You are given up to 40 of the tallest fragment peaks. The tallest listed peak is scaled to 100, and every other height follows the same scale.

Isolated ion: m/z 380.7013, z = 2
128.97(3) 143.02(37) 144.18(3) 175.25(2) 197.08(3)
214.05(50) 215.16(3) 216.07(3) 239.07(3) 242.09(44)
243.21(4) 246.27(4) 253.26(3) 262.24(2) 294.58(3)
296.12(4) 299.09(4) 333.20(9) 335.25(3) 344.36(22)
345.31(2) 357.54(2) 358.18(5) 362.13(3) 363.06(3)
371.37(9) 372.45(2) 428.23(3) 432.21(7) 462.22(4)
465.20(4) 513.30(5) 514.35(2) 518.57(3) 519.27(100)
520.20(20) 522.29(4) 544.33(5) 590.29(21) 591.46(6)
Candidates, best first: {"(cam)-IAGEASR": 0.85}
Modifications: carbamidomethylation on the N-terminus; Calculated mass: 759.3875 Da; Share of listed intensity explained: 74%; Bond coverage: 6 of 6; Precursor neutral mass: 759.388 Da; Order taken from the database: none
Peak labels: 143.02 [a1], 175.25 [y1], 214.05 [a2], 242.09 [b2], 262.24 [y2], 299.09 [b3], 333.20 [y3], 371.37 [precursor-H2O^2+], 428.23 [b4], 462.22 [y4], 519.27 [y5], 520.20 [y5 iso1], 590.29 [y6], 591.46 [y6 iso1]

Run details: This sample is of Mus musculus origin. Sample conditions: strain: Neuro2A; material: anti-FLAG immunoprecipitate from whole cell extract; extract: anti-FLAG affinity purification, SDS-PAGE. Digestion: trypsin. Instrument | LTQ Orbitrap. Fragment tolerance: 0.5 m/z.